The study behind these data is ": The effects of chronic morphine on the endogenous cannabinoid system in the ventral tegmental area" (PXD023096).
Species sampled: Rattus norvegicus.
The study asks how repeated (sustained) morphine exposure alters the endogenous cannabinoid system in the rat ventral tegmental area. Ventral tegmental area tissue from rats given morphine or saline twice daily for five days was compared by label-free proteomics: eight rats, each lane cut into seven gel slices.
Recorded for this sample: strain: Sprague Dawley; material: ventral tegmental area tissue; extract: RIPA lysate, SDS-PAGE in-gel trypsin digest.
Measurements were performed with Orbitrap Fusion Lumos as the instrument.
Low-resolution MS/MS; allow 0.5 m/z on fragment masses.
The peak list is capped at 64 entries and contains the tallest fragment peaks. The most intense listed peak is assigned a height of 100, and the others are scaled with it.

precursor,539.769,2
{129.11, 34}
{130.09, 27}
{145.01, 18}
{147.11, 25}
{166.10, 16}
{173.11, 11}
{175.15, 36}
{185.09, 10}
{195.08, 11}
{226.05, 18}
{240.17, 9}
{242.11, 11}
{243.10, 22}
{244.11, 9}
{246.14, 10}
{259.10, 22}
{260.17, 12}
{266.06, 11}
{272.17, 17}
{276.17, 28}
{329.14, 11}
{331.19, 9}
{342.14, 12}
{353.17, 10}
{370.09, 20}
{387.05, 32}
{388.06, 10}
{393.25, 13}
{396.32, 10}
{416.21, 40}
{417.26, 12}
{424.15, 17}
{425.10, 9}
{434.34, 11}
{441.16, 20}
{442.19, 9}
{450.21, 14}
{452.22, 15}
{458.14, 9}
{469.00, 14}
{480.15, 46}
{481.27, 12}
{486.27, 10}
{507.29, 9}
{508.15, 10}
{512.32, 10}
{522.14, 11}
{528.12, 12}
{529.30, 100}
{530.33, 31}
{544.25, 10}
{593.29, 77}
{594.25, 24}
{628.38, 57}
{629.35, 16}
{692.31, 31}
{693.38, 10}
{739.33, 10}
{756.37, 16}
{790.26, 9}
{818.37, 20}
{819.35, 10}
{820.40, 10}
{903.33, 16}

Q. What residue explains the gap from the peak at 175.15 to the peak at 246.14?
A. A difference of 70.99 is observed; it matches alanine (A), residue mass 71.04.

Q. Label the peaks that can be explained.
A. 175.15 (y(1)), 246.14 (y(2)), 393.25 (y(3)), 480.15 (y(4)), 593.29 (y(5)), 692.31 (y(6)), 820.40 (y(7)), 145.01 (b(2)), 259.10 (b(3)), 387.05 (b(4)), 486.27 (b(5)), 242.11 (b(3)-NH3), 370.09 (b(4)-NH3), 388.06 (b(4) iso1), 481.27 (y(4) iso1), 594.25 (y(5) iso1), 693.38 (y(6) iso1)

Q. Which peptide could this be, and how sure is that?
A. SGNQVLSM(+15.99)AR
P(correct): 99%
Not ruled out: n/a

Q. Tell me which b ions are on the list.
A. b2, b3, b4 and b5.